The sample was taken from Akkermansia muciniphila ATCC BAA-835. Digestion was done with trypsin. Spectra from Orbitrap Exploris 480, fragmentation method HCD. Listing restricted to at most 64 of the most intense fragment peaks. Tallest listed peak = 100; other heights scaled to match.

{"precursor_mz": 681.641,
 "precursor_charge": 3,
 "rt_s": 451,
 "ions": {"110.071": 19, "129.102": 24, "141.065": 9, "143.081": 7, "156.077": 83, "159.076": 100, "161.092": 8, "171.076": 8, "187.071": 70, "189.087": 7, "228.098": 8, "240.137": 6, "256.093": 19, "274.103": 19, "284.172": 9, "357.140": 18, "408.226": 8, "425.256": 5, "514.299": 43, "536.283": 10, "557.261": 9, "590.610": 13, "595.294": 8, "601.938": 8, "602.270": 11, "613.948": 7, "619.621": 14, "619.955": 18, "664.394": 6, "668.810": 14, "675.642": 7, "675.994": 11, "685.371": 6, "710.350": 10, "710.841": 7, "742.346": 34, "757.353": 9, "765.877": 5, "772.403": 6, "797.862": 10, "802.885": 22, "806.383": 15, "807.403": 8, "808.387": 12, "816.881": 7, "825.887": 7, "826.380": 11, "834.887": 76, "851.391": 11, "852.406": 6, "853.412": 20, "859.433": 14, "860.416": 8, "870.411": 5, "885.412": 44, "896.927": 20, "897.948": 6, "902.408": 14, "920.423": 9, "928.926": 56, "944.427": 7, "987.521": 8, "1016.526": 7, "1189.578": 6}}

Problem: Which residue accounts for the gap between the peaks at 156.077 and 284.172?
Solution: The peaks are 128.095 apart, matching lysine (K) with residue mass 128.095.

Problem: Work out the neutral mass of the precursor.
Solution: In daltons, 2041.901, from (m/z − 1.00728) × 3.

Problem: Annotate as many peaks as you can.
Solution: 110.071 imm(H), 156.077 y1, 159.076 a2, 161.092 internal-ST-CO, 171.076 internal-ST-H2O, 187.071 b2, 189.087 internal-ST, 256.093 b3-H2O, 274.103 b3, 284.172 y2, 357.140 b4-H2O, 590.610 y16^3+, 595.294 y11^2+, 619.621 y17^3+, 619.955 y17^3+ isotope, 668.810 y12^2+, 675.642 p-H2O^3+, 710.350 y13-CH4SO^2+, 742.346 y13^2+, 797.862 y14-NH3^2+, 802.885 y15-CH4SO^2+, 806.383 y14^2+, 825.887 y15-H2O^2+, 826.380 y15-NH3^2+, 834.887 y15^2+, 853.412 y16-CH4SO^2+, 859.433 y8, 885.412 y16^2+, 896.927 y17-CH4SO^2+, 928.926 y17^2+, 944.427 b18^2+, 987.521 y9, 1189.578 y11

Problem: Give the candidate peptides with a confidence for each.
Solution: DASTGQFM(ox)SDKSSGSKEKH 0.99